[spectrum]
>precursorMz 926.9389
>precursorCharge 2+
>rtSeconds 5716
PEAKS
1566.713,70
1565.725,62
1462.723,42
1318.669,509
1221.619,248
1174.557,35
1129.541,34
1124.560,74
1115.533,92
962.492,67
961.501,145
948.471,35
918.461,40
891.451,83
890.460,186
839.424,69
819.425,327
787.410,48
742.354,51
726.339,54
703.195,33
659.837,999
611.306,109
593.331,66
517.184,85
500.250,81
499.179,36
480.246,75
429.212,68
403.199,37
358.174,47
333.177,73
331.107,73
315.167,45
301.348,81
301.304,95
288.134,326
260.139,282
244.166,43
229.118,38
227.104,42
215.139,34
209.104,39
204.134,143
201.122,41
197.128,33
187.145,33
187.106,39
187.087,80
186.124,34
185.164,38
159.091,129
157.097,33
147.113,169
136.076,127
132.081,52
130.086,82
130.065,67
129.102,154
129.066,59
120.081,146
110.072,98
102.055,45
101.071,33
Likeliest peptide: TWCGSPPYAAPELFEGK (0.90)
Modified residues: none
Formula: C86H121N19O25S
Cleavages seen: 13 of 16
From protein: Serine/threonine-protein kinase SIK3 (Sik3, Q6P4S6)
Residues whose order the peaks leave open: T1-W2, G4-S5, P11-E12
Annotation: {"Imm-E": 102.055, "Imm-F": 120.081, "y1-H2O": 129.102, "y1-NH3": 130.086, "Imm-Y": 136.076, "y1": 147.113, "Imm-W": 159.091, "y2-H2O": 186.124, "y2-NH3": 187.106, "y2": 204.134, "int. PE": 227.104, "a2": 260.139, "b2": 288.134, "y3-H2O": 315.167, "y3": 333.177, "int. PPY": 358.174, "int. PYAA": 403.199, "int. PPYA": 429.212, "y4": 480.246, "int. PPYAA": 500.250, "b5-H2O": 517.184, "y5": 593.331, "y11^2+": 611.306, "y12^2+": 659.837, "y7": 819.425, "y8": 890.460, "y9": 961.501, "y10": 1124.560, "y11": 1221.619, "y12": 1318.669, "y14": 1462.723, "y15": 1565.725}

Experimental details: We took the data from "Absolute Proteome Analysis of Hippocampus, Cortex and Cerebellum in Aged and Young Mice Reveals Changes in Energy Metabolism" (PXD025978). Species of origin: Mus musculus. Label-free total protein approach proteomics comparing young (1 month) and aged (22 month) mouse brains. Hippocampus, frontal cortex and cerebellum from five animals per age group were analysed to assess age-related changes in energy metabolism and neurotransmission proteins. Conditions of this sample: strain: C57BL/10J; extract: SDS lysate, MED FASP LysC and trypsin digest. The protease used was trypsin. Acquired on Q Exactive HF with HCD.